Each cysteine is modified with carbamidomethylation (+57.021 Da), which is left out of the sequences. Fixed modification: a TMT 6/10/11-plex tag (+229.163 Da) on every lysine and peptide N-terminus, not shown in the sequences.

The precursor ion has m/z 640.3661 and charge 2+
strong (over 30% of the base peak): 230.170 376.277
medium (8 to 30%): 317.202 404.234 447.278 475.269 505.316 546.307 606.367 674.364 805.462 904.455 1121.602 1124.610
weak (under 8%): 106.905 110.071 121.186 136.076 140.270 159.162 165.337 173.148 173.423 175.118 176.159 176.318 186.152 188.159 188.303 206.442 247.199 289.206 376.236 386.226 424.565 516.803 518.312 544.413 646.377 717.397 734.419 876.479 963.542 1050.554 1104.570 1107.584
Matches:
* SSAAQTEK: near certain
Elemental formula: C48[13C]8H96N12[15N]2O19
Theoretical neutral mass: 1278.7185 Da
Precursor error: -0.7 ppm
Explained intensity: 70%
Cleavages seen: 7 of 7
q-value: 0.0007
Taxon: Homo sapiens
Neutral mass: 1278.718 Da
Peptide ends: one end was not made by the enzyme
Residues the ladder does not order: none
Labelled peaks:
ion	m/z
whole tag	230.170
y1	376.277
b5	674.364
b4	546.307
b1	317.202
y3	606.367
b3	475.269
b7	904.455
y5	805.462
y2	505.316
b2	404.234
a3	447.278
a2	376.236
y4	734.419
y4-17	717.397
y7	963.542
a1	289.206
b2-18	386.226
a4	518.312

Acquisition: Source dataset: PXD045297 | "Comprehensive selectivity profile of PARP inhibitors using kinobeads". Sample source (organism): Homo sapiens. Conditions of this sample: material: lysate mix of HEK293, K-562, HepG2 cells and placenta; method: kinobeads pull-down, TMT labelled. Proteins were subjected to digestion with trypsin.